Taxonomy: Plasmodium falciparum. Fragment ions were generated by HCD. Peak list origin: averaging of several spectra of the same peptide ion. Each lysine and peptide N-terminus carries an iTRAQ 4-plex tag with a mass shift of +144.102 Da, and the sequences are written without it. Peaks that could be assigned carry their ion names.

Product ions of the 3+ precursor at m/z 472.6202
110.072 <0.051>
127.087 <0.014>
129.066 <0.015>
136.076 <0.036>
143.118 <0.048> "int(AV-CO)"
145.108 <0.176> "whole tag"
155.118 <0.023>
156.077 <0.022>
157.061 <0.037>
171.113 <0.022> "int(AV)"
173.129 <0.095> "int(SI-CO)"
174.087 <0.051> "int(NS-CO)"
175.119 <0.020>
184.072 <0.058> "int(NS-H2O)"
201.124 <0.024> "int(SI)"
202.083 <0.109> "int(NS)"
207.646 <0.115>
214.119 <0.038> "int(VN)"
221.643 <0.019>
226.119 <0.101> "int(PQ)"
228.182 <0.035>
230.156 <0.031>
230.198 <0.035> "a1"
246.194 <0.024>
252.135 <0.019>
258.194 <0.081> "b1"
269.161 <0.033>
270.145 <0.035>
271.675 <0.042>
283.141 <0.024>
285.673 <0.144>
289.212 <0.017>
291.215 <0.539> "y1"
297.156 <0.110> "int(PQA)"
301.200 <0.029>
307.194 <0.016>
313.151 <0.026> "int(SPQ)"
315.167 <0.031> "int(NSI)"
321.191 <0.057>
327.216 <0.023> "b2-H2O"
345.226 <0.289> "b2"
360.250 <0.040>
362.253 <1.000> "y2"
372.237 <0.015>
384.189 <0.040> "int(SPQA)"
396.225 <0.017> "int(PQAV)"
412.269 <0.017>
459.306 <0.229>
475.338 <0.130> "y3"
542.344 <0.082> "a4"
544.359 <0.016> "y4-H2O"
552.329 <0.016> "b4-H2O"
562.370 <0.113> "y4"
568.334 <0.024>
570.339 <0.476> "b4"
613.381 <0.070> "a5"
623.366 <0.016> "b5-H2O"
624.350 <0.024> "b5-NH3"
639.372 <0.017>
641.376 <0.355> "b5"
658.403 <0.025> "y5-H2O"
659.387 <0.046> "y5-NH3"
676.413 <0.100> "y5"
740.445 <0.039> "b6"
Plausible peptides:
1. LSPQAVNSIAK, 0.99
Chemical formula: C57[13C]6H110N16[15N]2O18
Theoretical neutral mass: 1414.8387 Da
Bond coverage: 9 of 10
Order not shown by the fragments: P3-Q4